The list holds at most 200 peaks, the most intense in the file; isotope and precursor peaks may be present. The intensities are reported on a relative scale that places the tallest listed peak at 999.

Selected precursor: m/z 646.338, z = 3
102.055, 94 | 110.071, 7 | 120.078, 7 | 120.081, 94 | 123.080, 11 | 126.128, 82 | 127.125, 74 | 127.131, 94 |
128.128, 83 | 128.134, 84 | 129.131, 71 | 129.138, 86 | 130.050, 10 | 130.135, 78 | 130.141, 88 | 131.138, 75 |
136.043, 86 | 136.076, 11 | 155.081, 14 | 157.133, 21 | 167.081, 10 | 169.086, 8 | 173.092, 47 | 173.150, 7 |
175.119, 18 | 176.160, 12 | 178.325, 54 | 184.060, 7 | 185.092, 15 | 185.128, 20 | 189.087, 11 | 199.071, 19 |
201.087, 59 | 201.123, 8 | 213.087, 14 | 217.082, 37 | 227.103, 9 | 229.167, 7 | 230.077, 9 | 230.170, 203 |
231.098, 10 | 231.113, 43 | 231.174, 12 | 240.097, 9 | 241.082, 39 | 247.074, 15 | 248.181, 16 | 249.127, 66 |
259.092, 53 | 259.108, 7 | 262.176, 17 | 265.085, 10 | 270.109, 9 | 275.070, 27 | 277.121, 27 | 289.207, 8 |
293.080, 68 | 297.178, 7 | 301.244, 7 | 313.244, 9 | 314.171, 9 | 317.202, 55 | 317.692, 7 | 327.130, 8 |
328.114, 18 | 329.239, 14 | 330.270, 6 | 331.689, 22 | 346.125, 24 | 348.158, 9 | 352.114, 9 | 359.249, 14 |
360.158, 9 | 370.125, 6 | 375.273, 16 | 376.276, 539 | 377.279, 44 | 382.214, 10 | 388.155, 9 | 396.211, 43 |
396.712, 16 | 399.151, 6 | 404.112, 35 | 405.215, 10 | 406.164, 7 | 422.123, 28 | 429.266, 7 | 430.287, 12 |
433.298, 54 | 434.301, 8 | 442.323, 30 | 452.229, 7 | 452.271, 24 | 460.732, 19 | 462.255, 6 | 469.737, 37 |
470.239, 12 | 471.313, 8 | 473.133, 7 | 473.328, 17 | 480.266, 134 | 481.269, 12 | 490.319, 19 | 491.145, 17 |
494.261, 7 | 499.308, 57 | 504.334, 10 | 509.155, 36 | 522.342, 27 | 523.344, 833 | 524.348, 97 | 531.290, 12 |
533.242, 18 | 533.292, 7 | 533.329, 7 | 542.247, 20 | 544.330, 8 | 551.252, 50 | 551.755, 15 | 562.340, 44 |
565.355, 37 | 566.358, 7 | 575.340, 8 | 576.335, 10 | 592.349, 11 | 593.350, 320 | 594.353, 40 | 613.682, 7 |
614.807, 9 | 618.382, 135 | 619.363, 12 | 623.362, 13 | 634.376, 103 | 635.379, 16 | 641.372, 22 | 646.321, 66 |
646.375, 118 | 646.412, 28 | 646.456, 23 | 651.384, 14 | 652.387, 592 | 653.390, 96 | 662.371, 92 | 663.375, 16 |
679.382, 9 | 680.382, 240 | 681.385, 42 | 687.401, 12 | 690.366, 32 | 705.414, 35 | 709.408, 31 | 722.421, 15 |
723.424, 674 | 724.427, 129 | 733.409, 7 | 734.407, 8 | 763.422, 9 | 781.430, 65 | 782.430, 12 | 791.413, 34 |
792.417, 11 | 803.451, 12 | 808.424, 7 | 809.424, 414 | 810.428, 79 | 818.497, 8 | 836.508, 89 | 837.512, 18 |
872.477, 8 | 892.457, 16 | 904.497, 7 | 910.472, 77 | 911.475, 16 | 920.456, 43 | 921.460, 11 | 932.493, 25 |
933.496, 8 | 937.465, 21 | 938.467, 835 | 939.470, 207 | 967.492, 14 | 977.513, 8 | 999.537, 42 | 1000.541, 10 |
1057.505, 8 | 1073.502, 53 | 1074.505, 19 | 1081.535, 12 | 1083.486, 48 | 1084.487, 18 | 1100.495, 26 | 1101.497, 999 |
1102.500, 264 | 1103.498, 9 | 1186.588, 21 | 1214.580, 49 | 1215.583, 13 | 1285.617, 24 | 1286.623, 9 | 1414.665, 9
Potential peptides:
1. [+229.1629]-SYLSEEM[+31.9898]IAEFK[+229.1629] 0.90
PTMs: a TMT 6/10/11-plex tag on the N-terminus, dioxidation on M7 and a TMT 6/10/11-plex tag on K12
Formula: C81[13C]8H139N15[15N]2O28S
Protein match: Troponin C, skeletal muscle (Tnnc2, P20801)
Protein's organism: Mus musculus
Order not fixed by the main ion series: none
Peak assignments: imm E = 102.055 | imm F = 120.081 | tag reporter = 126.128 | tag reporter = 127.125 | tag reporter = 127.131 | tag reporter = 128.128 | tag reporter = 128.134 | tag reporter = 129.131 | tag reporter = 129.138 | tag reporter = 130.135 | tag reporter = 130.141 | tag reporter = 131.138 | imm Y = 136.076 | int(IA-CO) = 157.133 | int(AE-CO) = 173.092 | int(IA) = 185.128 | int(SE-CO) = 189.087 | int(SE-H2O) = 199.071 | int(AE) = 201.087 | int(LS) = 201.123 | int(SE) = 217.082 | whole tag = 230.170 | int(EE-CO) = 231.098 | whole tag iso1 = 231.174 | int(EE-H2O) = 241.082 | int(M[+31.9898]I-CO) = 249.127 | int(EE) = 259.092 | y2++ = 262.176 | int(EM[+31.9898]-CO) = 265.085 | int(EM[+31.9898]-H2O) = 275.070 | int(M[+31.9898]I) = 277.121 | a1+ = 289.207 | int(EM[+31.9898]) = 293.080 | int(IAE) = 314.171 | b1+ = 317.202 | y3-H2O++ = 317.692 | int(SEE-H2O) = 328.114 | int(SEE) = 346.125 | int(M[+31.9898]IA) = 348.158 | y1-NH3+ = 359.249 | y1+ = 376.276 | y1+ iso1 = 377.279 | int(EM[+31.9898]I-H2O) = 388.155 | int(EEM[+31.9898]-H2O) = 404.112 | int(EM[+31.9898]I) = 406.164 | int(EEM[+31.9898]) = 422.123 | a2+ = 452.271 | b2-H2O+ = 462.255 | b2+ = 480.266 | b2+ iso1 = 481.269 | int(SEEM[+31.9898]) = 509.155 | y2+ = 523.344 | y2+ iso1 = 524.348 | a3+ = 565.355 | a3+ iso1 = 566.358 | b3-H2O+ = 575.340 | b3+ = 593.350 | b3+ iso1 = 594.353 | y3-H2O+ = 634.376 | y3-H2O+ iso1 = 635.379 | y3+ = 652.387 | y3+ iso1 = 653.390 | b4-H2O+ = 662.371 | b4-H2O+ iso1 = 663.375 | b4+ = 680.382 | b4+ iso1 = 681.385 | y4-H2O+ = 705.414 | y4+ = 723.424 | y4+ iso1 = 724.427 | a5+ = 781.430 | a5+ iso1 = 782.430 | b5-H2O+ = 791.413 | b5-H2O+ iso1 = 792.417 | b5+ = 809.424 | b5+ iso1 = 810.428 | y5-H2O+ = 818.497 | y5+ = 836.508 | y5+ iso1 = 837.512 | a6+ = 910.472 | a6+ iso1 = 911.475 | b6-H2O+ = 920.456 | b6-H2O+ iso1 = 921.460 | b6+ = 938.467 | b6+ iso1 = 939.470 | y6+ = 999.537 | y6+ iso1 = 1000.541 | a7+ = 1073.502 | a7+ iso1 = 1074.505 | b7-H2O+ = 1083.486 | b7-H2O+ iso1 = 1084.487 | b7+ = 1101.497 | b7+ iso1 = 1102.500 | b7+ iso2 = 1103.498 | a8+ = 1186.588 | b8+ = 1214.580 | b8+ iso1 = 1215.583 | b9+ = 1285.617 | b9+ iso1 = 1286.623 | b10+ = 1414.665

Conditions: The sample analysed here came from Mus musculus. The digestion used trypsin. Spectra were acquired on Orbitrap Fusion Lumos.